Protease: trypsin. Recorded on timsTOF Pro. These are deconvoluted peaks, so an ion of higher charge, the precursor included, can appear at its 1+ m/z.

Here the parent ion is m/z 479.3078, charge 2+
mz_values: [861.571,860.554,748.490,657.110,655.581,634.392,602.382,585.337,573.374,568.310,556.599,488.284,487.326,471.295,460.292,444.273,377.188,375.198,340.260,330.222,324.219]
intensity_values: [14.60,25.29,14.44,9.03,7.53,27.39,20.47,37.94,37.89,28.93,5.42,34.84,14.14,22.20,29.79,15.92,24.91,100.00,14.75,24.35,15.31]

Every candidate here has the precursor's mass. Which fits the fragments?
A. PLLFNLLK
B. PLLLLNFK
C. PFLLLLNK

Candidate A, PLLFNLLK. For the b and y ions, the match counts are 5 for A, 2 for B and 3 for C.

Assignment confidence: 98%
Marked peaks: b4 at 471.295, y4 at 487.326, LLFN internal at 488.284, b5-NH3 at 568.310, b5 at 585.337, y5 at 634.392, y7 at 860.554